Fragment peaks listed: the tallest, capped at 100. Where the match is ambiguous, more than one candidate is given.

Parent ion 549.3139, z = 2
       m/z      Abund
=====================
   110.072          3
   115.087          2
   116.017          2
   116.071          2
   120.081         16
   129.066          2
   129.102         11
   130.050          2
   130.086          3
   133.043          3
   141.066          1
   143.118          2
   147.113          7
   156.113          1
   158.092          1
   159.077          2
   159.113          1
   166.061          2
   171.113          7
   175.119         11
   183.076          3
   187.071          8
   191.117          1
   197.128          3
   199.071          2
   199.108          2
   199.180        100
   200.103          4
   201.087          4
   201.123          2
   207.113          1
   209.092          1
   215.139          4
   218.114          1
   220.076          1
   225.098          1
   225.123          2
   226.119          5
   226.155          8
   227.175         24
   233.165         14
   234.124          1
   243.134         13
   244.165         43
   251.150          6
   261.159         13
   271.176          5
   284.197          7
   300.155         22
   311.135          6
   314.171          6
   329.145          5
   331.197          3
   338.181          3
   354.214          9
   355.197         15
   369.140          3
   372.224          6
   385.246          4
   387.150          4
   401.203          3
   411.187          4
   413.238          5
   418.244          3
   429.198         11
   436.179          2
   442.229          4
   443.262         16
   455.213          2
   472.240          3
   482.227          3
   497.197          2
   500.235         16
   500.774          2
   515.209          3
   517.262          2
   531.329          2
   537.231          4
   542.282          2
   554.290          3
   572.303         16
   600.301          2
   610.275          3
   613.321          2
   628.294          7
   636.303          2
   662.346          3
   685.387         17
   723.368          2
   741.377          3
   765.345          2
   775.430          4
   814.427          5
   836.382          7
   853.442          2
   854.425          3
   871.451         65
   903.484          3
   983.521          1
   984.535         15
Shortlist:
- ILGEIEAQPK | very high
Modifications: none | Theoretical neutral mass: 1096.6128 Da | Precursor mass error: +0.4 ppm | Backbone bonds with an ion: 9 of 9 | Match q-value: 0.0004 | Neutral mass: 1096.613 Da | Peptide ends: one end was not made by the enzyme | Residues the ladder does not order: none
Annotated peaks: 147.113 y(1) | 244.165 y(2) | 372.224 y(3) | 443.262 y(4) | 572.303 y(5) | 685.387 y(6) | 814.427 y(7) | 871.451 y(8) | 984.535 y(9) | 227.175 b(2) | 284.197 b(3) | 413.238 b(4) | 129.102 y(1)-H2O | 130.086 y(1)-NH3 | 226.155 y(2)-H2O | 354.214 y(3)-H2O | 355.197 y(3)-NH3 | 554.290 y(5)-H2O | 853.442 y(8)-H2O | 854.425 y(8)-NH3 | 199.180 a(2) | 385.246 a(4) | 143.118 int. LG-CO | 159.077 int. GE-CO | 171.113 int. LG | 183.076 int. EA-H2O | 187.071 int. GE | 200.103 int. AQ | 201.087 int. EA | 215.139 int. EI-CO | 225.123 int. EI-H2O | 226.119 int. QP | 243.134 int. EI | 300.155 int. LGE | 311.135 int. EAQ-H2O | 314.171 int. IEA | 329.145 int. EAQ | 429.198 int. GEIE | 442.229 int. IEAQ

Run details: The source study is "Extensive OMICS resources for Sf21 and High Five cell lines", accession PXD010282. Species in the dataset: Spodoptera frugiperda and Trichoplusia ni. The sample: strain: Sf21; material: cells; extract: tryptic peptides, high pH reversed-phase prefractionated; method: MaxQuant Andromeda peak list, HCD FTMS. Proteins were subjected to digestion with trypsin. Peaks come from MaxQuant's processed lists, in which most multiply charged fragments are given as 1+.